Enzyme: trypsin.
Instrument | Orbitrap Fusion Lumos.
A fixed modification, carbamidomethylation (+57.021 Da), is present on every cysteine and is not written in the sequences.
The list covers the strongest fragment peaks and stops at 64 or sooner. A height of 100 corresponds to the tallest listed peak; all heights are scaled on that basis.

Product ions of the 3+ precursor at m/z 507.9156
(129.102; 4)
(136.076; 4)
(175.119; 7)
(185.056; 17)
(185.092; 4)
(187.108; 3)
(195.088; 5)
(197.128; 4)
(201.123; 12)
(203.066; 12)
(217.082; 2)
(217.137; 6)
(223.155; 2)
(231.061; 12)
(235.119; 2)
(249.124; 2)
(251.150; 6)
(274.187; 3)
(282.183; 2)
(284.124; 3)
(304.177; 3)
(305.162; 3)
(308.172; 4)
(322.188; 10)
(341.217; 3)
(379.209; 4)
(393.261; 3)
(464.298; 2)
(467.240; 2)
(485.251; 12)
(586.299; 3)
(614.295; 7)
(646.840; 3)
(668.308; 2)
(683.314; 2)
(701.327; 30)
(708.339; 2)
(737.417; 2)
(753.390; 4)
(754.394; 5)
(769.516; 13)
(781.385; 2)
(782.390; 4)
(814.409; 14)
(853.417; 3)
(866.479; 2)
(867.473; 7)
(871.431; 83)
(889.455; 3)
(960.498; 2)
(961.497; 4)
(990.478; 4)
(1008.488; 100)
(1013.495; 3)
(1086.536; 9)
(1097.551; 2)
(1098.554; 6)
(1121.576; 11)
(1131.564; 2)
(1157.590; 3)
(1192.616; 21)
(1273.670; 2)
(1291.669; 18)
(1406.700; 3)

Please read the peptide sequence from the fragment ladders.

The precursor sits at m/z 507.9156 with charge 3+, so the neutral mass is 1520.725 Da.

y ions, from the C-terminus, starting at water plus a proton (19.018):
y1 175.119: +156.101 = R
y2 322.188: +147.069 = F
y3 485.251: +163.063 = Y
y4 614.295: +129.044 = E
y5 701.327: +87.032 = S
y6 814.409: +113.082 = L/I
y7 871.431: +57.022 = G
y8 1008.488: +137.057 = H
y9 1121.576: +113.088 = L/I
y10 1192.616: +71.040 = A
y11 1291.669: +99.053 = V
y12 1406.700: +115.031 = D
Last y ion to whole peptide (MH+): 115.03 = D

It matches DDVALHGISEYFR, which is 1520.726 Da by calculation. These steps cannot tell L from I.

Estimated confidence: near certain, 99%
Annotated peaks:
175.119,y1
322.188,y2
485.251,y3
614.295,y4
701.327,y5
814.409,y6
871.431,y7
1008.488,y8
1121.576,y9
1192.616,y10
1291.669,y11
1406.700,y12
231.061,b2
304.177,y2-H2O
305.162,y2-NH3
467.240,y3-H2O
683.314,y5-H2O
853.417,y7-H2O
990.478,y8-H2O
1273.670,y11-H2O
203.066,a2
195.088,HG internal
201.123,IS internal
217.082,SE internal
223.155,LH-CO internal
251.150,LH internal
308.172,LHG internal
379.209,ALHG internal
136.076,imm(Y)